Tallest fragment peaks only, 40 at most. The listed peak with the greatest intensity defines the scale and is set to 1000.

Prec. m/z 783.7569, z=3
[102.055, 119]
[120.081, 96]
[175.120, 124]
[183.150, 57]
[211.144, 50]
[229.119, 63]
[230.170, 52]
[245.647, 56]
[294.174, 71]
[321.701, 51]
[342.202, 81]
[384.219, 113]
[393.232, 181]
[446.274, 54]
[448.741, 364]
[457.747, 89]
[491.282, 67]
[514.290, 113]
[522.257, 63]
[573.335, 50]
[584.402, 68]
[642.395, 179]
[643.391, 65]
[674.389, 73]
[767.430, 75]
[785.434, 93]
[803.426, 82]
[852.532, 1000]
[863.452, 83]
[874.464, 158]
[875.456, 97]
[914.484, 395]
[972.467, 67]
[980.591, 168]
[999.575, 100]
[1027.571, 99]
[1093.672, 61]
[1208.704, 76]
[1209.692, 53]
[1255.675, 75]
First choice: [TMT6plex]-ILQQGTEFDTLAETVLADR (90%)
Modified residues: a TMT 6/10/11-plex tag on the N-terminus | Molecular formula: C100[13C]4H170N25[15N]O35 | Mass error: +2.6 ppm | Matched intensity: 19% | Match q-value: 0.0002 | Organism: Rattus norvegicus | Measured neutral mass: 2348.249 Da | Stretches of unproven order: I1-Q3, Q4-E7, F8-L11, V15-D18
Annotation:
- imm E, 102.055
- imm F, 120.081
- y1+, 175.120
- intact tag, 230.170
- y5+, 573.335
- b3+, 584.402
- y6+, 674.389
- y7+, 803.426
- y8+, 874.464
- b7+, 999.575
Looks chimeric with: [TMT6plex]-YPPPTELLDLQPLPVSALR (3+, m/z 783.46): y4+ 446.274, y6+ 642.395, y8+ 852.532, b6+ 914.484, y9+ 980.591, b7+ 1027.571, y10+ 1093.672, y11+ 1208.704, b9+ 1255.675

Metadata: Sample: Rattus norvegicus. Conditions of this sample: material: adenohypophysis; multiplexed conditions: negative control and GnRH (gonadorelin) treated. The protein sample was treated with trypsin for digestion. Instrument: Q Exactive HF, HCD.